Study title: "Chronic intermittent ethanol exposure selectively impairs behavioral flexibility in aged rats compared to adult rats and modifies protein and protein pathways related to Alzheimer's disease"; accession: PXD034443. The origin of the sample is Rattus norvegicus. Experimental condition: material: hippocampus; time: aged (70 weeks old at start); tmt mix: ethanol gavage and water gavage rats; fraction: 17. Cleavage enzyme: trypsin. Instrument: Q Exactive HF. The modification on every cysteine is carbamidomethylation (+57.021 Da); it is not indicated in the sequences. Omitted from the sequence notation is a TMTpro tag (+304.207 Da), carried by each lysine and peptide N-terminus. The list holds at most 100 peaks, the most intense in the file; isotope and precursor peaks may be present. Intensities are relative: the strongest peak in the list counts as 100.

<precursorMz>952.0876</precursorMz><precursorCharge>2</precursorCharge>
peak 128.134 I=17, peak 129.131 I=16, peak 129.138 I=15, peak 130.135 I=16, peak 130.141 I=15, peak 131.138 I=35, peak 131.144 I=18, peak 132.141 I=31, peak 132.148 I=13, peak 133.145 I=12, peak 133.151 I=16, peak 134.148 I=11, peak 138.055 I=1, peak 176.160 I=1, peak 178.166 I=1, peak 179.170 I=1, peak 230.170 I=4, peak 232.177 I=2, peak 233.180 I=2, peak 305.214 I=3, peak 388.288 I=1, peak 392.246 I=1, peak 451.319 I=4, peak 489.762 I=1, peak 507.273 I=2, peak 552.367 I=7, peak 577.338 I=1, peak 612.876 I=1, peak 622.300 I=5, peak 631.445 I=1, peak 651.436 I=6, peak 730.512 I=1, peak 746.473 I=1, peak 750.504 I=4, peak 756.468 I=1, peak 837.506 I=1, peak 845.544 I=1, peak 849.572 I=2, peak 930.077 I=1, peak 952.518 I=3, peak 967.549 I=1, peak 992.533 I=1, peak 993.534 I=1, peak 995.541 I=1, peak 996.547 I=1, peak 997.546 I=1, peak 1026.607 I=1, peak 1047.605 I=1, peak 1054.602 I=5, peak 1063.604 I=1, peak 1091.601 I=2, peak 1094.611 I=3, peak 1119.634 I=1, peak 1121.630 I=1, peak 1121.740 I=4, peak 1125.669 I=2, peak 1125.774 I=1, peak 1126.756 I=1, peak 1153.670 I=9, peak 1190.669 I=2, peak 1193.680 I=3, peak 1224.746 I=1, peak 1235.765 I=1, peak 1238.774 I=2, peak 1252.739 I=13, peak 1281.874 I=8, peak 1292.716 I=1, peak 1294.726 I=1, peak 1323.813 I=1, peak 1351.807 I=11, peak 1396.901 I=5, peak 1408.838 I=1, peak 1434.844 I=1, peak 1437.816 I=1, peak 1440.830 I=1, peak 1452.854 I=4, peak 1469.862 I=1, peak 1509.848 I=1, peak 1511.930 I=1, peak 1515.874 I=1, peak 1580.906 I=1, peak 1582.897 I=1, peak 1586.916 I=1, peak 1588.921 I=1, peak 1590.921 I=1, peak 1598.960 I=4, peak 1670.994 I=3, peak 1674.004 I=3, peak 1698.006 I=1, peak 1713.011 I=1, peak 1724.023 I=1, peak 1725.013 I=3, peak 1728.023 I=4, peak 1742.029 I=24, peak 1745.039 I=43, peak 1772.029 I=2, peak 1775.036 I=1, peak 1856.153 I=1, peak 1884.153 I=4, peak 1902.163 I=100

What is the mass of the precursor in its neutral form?
The m/z less the proton mass (1.00728), all multiplied by 2, is 1902.161 Da.

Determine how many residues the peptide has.
It contains 9 residues.

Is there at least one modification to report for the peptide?
No, none.

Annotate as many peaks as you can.
128.134: reporter ion, 129.131: reporter ion, 129.138: reporter ion, 130.135: reporter ion, 130.141: reporter ion, 131.138: reporter ion, 131.144: reporter ion, 132.141: reporter ion, 132.148: reporter ion, 133.145: reporter ion, 133.151: reporter ion, 134.148: reporter ion, 305.214: whole tag, 392.246: b1, 451.319: y1, 507.273: b2, 552.367: y2, 577.338: b5^2, 622.300: b3, 631.445: int. KVV, 651.436: y3, 730.512: int. KVVV, 746.473: int. DKVV, 750.504: y4, 756.468: y8^2, 849.572: y5, 1026.607: a4, 1054.602: b4, 1125.669: a5, 1153.670: b5, 1224.746: a6, 1252.739: b6, 1281.874: y6, 1323.813: a7, 1351.807: b7, 1396.901: y7, 1434.844: b8-H2O, 1452.854: b8, 1511.930: y8

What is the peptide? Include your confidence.
SDDKVVVTK (very high)

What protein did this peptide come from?
Neurofilament medium polypeptide (Nefm, P12839), residues 778 to 786.

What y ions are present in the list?
y1, y2, y3, y4, y5, y6, y7 and y8.